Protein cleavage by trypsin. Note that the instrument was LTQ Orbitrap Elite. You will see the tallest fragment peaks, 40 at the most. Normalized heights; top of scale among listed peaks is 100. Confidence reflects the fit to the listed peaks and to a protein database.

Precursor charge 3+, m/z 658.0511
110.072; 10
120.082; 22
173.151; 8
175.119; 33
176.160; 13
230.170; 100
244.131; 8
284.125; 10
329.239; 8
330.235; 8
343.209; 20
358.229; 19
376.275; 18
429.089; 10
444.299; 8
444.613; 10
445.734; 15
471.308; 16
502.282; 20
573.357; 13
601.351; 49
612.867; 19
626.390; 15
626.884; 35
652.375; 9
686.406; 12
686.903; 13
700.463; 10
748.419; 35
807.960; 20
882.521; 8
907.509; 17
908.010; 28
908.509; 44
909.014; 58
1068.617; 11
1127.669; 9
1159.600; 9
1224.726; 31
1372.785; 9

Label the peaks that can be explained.
m/z 230.170: tag ion
m/z 601.351: b_4+
m/z 748.419: b_5+
m/z 175.119: y_1+
m/z 1224.726: y_9+
m/z 120.082: immonium F
m/z 807.960: y_13++
m/z 343.209: y_3+
m/z 502.282: b_3+
m/z 358.229: b_1+
m/z 612.867: y_9++
m/z 471.308: y_6++
m/z 573.357: a_4+
m/z 686.903: y_10++ isotope
m/z 686.406: y_10++
m/z 284.125: int PGE
m/z 700.463: y_4+
m/z 652.375: precursor-NH3+++
m/z 1127.669: y_8+
m/z 1159.600: b_9+
m/z 330.235: a_1+
m/z 244.131: int SGV
m/z 882.521: int PGEQIK(+229.16)

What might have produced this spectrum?
(+229.16)-QSGVFPGEQIK(+229.16)PAR
Conf.: 99%
Competing matches: none found

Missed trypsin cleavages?
None were missed.

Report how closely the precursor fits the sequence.
Theoretical m/z = 658.0509, thus error = +0.4 ppm.

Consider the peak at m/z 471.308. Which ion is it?
m/z 471.308 is y_6++: the last 6 residues (QIKPAR), charge 2+.

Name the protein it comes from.
1-acylglycerol-3-phosphate O-acyltransferase 3 (Predicted), isoform CRA_b (Agpat3, A6JK33), residues 290 to 303.